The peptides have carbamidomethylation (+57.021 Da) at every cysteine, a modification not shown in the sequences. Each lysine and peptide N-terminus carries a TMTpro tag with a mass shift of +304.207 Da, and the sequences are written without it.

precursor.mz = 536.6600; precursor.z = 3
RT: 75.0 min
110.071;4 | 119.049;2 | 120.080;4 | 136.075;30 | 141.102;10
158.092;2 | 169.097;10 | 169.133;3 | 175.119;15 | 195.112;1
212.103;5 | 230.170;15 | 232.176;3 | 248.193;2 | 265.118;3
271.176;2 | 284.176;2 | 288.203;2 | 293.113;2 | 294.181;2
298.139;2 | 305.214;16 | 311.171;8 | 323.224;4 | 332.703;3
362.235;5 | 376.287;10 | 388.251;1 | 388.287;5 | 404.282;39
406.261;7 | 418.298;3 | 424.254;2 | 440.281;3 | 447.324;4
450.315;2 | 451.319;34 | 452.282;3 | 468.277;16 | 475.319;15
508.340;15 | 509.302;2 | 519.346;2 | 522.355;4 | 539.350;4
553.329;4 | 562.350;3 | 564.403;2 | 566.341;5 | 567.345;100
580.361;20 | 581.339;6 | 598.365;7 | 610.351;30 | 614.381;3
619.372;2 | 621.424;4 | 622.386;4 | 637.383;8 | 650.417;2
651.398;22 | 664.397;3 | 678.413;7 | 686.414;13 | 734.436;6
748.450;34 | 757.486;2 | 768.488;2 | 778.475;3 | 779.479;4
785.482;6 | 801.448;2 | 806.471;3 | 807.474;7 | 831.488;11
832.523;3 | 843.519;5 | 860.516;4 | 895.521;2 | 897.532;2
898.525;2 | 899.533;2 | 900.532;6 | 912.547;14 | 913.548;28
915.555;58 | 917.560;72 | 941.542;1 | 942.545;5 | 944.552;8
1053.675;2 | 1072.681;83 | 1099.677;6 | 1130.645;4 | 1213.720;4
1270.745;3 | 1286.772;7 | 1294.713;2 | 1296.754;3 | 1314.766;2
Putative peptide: VYPPVPAEK, 99%
Formula: C64[13C]14H124N12[15N]4O19
Theoretical neutral mass: 1606.9580 Da
Precursor mass error: +0.1 ppm
Share of listed intensity explained: 33%
Bonds covered: 7 of 8
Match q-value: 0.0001
Source protein: DNA (cytosine-5)-methyltransferase 3A (Dnmt3a, O88508)
Protein's organism: Mus musculus
Order not fixed by the main ion series: P4-V5
Assigned peaks: 451.32 -> y1 +K | 580.36 -> y2 +E | 651.40 -> y3 +A | 748.45 -> y4 +P | 404.28 -> b1 +V | 567.35 -> b2 +Y | 664.40 -> b3 +P | 860.52 -> b5 +PV | 562.35 -> y2-18 | 376.29 -> a1 | 539.35 -> a2 | 832.52 -> a5 | 294.18 -> internal PPV | 298.14 -> internal PAE | 136.08 -> immonium Y | 305.21 -> tag ion

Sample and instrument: In terms of species, the sample is from Mus musculus. Sample conditions: material: chondrocytes; extract: total protein (unenriched); fraction: 10. Protein cleavage by trypsin. Acquired on Orbitrap Fusion Lumos.